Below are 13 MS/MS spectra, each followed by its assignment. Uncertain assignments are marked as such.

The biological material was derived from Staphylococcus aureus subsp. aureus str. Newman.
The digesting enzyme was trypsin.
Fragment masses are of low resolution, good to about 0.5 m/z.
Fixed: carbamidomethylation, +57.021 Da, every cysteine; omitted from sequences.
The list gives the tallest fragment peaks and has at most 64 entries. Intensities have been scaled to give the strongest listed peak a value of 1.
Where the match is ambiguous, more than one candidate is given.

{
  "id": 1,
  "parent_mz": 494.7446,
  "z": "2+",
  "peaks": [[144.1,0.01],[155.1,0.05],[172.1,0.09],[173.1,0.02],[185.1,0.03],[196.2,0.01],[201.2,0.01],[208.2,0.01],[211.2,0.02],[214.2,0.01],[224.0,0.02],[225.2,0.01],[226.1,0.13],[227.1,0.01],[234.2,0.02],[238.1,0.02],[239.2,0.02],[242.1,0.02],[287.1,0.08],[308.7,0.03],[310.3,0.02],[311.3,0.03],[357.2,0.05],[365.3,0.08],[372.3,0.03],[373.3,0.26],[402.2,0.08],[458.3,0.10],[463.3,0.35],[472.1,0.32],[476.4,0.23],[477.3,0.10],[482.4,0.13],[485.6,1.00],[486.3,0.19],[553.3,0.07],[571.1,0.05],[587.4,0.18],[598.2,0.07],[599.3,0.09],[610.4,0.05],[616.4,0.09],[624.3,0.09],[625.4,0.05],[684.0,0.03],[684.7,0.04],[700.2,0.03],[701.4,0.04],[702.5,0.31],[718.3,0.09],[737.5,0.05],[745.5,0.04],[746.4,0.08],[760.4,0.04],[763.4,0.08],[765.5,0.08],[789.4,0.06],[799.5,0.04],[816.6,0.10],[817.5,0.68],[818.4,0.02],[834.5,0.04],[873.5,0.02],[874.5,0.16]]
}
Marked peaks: -
Best match: unassigned

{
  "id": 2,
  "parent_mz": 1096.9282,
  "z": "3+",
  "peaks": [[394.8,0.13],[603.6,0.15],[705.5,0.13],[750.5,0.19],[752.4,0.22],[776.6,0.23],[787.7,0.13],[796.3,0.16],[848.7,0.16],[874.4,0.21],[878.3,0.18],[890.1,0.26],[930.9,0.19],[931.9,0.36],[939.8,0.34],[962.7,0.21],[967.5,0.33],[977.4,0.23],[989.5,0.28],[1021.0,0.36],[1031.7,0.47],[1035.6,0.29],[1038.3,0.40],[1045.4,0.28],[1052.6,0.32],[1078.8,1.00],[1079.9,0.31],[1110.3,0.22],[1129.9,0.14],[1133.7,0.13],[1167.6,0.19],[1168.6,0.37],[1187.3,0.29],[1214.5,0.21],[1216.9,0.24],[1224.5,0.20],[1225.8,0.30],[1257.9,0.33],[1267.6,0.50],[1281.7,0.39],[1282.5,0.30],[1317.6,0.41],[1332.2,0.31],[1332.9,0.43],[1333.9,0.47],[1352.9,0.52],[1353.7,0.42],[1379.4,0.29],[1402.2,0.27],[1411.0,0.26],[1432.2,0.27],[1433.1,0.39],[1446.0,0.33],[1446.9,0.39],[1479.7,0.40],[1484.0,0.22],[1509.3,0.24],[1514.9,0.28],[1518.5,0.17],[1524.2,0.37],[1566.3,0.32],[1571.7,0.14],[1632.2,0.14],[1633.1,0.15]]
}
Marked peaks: -
Best match: no peptide assigned

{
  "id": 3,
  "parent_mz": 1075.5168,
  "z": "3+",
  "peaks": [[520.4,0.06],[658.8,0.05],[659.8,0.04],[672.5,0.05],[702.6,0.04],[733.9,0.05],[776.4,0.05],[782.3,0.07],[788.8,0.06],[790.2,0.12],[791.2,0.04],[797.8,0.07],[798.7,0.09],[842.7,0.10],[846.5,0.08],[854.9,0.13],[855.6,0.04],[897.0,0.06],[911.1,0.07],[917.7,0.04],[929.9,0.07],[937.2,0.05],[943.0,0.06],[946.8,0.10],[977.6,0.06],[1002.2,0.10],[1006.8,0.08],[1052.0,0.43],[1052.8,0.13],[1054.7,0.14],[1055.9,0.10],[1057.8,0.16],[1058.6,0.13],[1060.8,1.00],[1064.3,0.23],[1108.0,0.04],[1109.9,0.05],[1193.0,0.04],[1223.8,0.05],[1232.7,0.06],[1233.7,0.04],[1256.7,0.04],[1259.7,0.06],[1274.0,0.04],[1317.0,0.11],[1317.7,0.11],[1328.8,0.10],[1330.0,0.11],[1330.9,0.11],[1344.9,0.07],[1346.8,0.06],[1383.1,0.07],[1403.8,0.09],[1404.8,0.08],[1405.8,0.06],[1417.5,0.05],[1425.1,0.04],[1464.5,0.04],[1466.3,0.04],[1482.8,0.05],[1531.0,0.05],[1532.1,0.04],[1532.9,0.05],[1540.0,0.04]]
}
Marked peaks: -
Best match: unknown

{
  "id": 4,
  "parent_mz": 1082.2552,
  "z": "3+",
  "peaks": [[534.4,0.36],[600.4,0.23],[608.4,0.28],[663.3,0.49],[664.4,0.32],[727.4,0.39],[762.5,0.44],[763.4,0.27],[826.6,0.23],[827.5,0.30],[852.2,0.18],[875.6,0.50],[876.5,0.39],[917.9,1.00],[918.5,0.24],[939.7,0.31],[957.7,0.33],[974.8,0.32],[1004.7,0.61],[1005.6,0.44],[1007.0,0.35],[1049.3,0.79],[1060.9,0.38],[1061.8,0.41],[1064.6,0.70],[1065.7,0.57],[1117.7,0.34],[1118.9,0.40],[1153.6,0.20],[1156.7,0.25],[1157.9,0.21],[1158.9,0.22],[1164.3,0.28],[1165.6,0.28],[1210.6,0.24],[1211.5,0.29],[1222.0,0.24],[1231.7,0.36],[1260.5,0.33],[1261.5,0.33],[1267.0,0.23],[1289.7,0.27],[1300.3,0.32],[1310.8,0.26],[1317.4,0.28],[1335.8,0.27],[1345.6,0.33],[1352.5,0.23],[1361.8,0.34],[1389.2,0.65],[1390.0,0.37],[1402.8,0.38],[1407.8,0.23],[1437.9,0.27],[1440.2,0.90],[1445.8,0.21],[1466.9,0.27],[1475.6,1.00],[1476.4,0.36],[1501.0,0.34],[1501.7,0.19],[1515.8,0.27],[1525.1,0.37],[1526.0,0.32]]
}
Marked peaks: -
Best match: unassigned

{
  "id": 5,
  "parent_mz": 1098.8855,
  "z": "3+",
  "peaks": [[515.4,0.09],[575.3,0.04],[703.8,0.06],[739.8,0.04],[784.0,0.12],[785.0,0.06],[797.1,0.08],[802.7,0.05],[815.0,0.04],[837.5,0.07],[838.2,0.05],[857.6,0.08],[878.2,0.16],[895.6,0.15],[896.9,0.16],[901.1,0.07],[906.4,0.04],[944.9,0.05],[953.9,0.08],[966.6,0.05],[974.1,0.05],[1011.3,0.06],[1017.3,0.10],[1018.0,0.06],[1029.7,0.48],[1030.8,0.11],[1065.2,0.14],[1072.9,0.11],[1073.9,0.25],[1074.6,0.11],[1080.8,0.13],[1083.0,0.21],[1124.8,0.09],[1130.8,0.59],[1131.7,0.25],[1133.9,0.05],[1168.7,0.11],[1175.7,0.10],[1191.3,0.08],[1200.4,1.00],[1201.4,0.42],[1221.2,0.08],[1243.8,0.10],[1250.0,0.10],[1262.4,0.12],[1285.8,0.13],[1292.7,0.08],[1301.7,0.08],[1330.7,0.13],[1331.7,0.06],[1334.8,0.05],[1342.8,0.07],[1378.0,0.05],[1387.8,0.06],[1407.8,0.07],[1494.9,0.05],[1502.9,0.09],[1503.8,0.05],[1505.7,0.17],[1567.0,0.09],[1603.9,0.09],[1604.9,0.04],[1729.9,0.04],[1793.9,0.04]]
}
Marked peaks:
1029.7: y10
515.4: y10 2+
1130.8: y11
1243.8: y12
1330.7: y13
1387.8: y14
703.8: b13 2+
896.9: b16 2+
953.9: b17 2+
1083.0: b20 2+
837.5: b15-H2O 2+
1017.3: b19-H2O 2+
1073.9: b20-H2O 2+
1505.7: b14 or y28 2+
1030.8: y10 isotope
1131.7: y11 isotope
1331.7: y13 isotope
Best match: VGQSSDFDKLTLDVWTNGSITPQESVSLAAK selected as M+1 [high]

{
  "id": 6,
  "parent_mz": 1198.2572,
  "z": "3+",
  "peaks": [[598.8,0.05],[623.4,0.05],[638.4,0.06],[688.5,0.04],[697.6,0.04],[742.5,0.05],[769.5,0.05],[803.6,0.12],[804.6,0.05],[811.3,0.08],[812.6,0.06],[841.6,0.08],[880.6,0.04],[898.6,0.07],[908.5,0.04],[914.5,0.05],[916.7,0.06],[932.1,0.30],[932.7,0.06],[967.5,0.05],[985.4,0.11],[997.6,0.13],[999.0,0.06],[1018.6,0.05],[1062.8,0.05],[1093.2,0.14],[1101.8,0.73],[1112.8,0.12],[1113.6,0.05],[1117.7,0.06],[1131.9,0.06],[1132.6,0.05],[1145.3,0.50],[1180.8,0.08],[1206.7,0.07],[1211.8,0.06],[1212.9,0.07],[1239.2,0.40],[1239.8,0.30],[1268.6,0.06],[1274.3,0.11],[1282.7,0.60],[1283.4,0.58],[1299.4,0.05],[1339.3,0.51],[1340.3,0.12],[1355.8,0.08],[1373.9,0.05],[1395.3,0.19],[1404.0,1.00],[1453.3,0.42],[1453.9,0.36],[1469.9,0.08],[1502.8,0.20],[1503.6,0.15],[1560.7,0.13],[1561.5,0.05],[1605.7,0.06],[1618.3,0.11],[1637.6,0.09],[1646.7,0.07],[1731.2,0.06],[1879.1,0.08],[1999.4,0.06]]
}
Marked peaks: -
Best match: no confident match

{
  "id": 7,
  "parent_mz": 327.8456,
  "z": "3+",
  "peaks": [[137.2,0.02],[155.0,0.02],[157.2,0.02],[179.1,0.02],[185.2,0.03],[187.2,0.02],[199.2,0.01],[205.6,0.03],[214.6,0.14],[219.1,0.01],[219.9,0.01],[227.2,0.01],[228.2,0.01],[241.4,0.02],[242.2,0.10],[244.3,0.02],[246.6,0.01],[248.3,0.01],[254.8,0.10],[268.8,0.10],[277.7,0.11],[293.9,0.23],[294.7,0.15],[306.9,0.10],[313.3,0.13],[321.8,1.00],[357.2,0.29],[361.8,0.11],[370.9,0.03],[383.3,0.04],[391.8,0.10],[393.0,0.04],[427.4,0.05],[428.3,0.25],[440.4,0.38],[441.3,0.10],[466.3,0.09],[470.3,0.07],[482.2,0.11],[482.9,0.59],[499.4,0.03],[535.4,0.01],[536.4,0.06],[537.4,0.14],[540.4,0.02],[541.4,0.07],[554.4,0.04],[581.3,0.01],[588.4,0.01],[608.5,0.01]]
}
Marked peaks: -
Best match: none found

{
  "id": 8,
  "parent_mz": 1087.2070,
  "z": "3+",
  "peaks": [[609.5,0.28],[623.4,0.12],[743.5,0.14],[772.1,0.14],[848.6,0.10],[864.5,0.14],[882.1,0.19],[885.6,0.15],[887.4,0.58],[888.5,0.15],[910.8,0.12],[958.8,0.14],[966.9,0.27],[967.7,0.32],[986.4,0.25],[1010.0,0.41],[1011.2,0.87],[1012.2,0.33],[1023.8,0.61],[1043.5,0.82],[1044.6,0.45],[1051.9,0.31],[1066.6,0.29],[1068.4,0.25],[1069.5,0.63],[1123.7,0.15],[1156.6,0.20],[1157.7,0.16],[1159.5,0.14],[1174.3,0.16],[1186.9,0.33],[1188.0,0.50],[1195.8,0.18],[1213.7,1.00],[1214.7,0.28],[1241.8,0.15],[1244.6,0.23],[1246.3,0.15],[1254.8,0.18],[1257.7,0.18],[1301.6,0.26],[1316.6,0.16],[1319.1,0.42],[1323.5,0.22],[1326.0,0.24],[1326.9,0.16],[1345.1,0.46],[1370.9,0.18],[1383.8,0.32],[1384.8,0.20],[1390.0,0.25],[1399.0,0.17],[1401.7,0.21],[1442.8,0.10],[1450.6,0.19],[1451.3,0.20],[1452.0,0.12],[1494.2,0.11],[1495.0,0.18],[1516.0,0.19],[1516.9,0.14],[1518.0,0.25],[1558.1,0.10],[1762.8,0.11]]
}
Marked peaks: -
Best match: none found

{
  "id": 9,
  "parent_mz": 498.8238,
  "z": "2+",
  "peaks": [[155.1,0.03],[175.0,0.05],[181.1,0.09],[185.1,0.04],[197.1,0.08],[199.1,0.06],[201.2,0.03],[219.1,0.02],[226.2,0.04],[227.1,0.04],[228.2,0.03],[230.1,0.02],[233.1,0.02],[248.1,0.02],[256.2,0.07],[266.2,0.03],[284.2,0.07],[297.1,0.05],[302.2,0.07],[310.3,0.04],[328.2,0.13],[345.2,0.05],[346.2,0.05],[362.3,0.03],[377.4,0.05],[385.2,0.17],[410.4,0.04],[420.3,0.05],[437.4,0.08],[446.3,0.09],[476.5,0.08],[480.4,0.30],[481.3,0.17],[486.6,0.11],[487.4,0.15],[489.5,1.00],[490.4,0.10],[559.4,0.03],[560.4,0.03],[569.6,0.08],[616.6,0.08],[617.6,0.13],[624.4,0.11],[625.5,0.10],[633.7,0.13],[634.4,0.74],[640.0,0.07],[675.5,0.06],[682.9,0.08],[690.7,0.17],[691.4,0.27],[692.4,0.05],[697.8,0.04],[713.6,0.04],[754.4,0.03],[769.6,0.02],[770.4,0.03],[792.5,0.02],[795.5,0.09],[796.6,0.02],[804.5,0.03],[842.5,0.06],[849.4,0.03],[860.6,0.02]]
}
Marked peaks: -
Best match: none found

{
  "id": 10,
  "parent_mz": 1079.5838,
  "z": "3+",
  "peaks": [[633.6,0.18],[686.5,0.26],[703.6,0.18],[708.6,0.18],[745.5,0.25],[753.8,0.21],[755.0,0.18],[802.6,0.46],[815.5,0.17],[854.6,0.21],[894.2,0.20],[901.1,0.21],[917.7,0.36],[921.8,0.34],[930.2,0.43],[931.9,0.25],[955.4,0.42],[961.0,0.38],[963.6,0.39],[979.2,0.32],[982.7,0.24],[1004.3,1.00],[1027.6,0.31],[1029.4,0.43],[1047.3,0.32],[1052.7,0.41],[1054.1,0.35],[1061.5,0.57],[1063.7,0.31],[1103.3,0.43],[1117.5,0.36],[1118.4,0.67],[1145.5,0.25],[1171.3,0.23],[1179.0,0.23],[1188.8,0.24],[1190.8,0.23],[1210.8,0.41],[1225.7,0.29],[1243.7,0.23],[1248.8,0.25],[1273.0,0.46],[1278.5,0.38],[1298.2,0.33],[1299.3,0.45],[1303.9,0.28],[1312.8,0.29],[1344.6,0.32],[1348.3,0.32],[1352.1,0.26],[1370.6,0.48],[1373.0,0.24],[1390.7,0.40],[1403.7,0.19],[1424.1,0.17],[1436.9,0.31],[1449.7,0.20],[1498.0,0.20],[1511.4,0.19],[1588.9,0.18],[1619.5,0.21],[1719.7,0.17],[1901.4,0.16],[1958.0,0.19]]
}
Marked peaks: -
Best match: not identified

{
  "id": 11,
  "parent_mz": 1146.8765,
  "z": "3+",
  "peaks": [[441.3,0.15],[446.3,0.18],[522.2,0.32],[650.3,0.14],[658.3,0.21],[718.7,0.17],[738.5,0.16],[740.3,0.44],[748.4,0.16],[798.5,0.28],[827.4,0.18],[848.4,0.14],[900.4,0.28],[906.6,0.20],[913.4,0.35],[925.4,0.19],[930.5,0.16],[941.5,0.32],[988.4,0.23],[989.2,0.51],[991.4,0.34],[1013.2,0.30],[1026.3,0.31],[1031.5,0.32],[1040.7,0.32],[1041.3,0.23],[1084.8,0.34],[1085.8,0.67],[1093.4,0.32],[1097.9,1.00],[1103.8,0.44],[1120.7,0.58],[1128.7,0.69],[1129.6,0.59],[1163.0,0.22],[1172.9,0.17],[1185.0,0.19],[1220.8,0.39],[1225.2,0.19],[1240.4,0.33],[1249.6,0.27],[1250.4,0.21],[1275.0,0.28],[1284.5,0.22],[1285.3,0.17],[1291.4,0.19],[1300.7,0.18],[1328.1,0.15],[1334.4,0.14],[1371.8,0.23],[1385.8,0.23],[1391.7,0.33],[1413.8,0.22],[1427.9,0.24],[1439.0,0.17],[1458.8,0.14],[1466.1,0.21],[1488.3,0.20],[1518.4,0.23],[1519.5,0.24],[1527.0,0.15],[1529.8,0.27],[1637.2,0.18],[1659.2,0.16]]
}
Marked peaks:
941.5: y8
1040.7: y9
848.4: y15 2+
991.4: y18 2+
1084.8: y20 2+
1163.0: y22 2+
1220.8: y23 2+
1334.4: y25 2+
1527.0: y29 2+
658.3: b7
1371.8: b14
1458.8: b15
1529.8: b16
1249.6: b25 2+
1488.3: b29 2+
446.3: y4-H2O or a5
Best match: SAVESALNNIDGVTSADVNLENGQVSVQYDDSK [high]

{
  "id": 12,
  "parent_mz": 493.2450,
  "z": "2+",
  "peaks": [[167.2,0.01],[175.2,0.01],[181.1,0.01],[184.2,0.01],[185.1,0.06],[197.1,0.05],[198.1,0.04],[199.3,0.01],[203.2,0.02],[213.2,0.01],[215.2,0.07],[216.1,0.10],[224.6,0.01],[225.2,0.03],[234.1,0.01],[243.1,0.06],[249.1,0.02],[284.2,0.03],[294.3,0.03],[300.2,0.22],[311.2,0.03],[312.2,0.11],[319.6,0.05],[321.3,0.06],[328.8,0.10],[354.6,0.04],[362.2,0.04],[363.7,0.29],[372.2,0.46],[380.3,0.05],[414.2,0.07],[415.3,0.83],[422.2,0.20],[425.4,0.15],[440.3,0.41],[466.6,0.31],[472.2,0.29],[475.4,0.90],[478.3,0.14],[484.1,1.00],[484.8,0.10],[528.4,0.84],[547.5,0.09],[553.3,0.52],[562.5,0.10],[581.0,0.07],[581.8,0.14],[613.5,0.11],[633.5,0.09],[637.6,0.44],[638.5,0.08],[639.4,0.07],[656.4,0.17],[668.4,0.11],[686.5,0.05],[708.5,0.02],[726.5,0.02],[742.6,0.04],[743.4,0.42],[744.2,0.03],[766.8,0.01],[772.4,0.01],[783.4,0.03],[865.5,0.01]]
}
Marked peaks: -
Best match: not identified

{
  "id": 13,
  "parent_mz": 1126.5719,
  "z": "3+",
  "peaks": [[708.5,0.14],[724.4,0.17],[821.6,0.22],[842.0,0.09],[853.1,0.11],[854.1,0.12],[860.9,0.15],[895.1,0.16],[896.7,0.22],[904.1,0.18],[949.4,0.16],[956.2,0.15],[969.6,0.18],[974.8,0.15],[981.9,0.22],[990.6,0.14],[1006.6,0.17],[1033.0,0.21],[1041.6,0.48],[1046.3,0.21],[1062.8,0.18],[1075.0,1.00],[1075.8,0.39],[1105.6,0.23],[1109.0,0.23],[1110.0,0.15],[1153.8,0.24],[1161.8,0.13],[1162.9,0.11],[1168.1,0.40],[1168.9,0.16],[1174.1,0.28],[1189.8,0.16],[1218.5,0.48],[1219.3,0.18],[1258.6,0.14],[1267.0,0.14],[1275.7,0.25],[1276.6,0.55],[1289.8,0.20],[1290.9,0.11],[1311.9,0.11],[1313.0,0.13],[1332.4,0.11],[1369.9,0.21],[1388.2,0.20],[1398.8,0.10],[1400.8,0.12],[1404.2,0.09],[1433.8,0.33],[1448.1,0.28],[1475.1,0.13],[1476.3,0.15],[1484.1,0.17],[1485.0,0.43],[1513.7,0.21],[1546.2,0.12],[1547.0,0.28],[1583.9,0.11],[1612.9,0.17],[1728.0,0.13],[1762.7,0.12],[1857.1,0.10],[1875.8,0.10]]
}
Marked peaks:
1109.0: y19 2+
1174.1: y20 2+
1448.1: y24 2+
896.7: b15 2+
1513.7: b13-H2O
Best match: NAPSLEEYKEELQFLPTDSLVDLKNEIDK [very low]